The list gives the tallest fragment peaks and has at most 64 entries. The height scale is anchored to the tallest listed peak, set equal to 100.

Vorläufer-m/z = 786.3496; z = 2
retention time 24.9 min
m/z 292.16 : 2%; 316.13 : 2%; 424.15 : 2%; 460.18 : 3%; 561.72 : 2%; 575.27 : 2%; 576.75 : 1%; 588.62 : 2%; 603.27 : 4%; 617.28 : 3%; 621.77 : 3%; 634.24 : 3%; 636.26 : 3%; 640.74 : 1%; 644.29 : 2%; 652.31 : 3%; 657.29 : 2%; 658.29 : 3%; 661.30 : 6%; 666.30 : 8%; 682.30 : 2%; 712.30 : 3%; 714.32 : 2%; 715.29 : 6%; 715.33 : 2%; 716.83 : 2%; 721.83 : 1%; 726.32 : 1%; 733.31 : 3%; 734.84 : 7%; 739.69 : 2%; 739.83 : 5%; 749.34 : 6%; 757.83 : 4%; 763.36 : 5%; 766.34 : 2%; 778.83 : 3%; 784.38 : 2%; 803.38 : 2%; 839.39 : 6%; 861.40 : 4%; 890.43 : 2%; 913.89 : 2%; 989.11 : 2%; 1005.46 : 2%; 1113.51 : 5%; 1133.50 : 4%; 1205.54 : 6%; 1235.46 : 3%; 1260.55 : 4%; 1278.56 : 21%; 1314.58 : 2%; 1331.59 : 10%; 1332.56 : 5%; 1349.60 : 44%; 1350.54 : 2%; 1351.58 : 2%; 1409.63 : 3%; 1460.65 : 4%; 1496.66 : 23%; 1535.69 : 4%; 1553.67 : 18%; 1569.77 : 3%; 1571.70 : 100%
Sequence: GSGGGGSSSVKGSSGEAFG
Reliability: very high, 99%
Mods: none | Intensity explained: 68% | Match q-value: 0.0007 | Protein: Keratin, type II cytoskeletal 2 epidermal (KRT2, P35908) | Taxon: Homo sapiens | Specificity: one end was not made by the enzyme | Residues whose order the peaks leave open: G6-S7, G12-S13, S14-G15
Interpreted peaks: 839.39 = y9, 657.29 = y15^2, 714.32 = y17^2, 757.83 = y18^2, 316.13 = b5, 460.18 = b7, 634.24 = b9, 733.31 = b10, 861.40 = b11, 1005.46 = b13, 575.27 = b15^2, 1278.56 = b16, 1349.60 = b17, 1496.66 = b18, 636.26 = y7-18, 1409.63 = y17-18, 749.34 = y18-17^2, 715.29 = b10-18, 1260.55 = b16-18, 1331.59 = b17-18, 1332.56 = b17-17, 666.30 = b17-18^2, 739.83 = b18-18^2, 1571.70 = precursor

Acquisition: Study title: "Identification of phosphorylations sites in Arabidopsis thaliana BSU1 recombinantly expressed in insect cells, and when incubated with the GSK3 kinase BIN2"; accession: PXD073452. Biological source: Arabidopsis thaliana. The study maps in vitro phosphorylation sites of the Arabidopsis phosphatase BSU1 (Kelch domain, phosphatase domain and full-length protein) expressed in baculovirus-infected insect cells. The proteins were analysed alone (control) or after incubation with the GSK3 kinase BIN2 expressed in E. coli, with ATP and MgCl2. Digestion of the proteins employed chymotrypsin.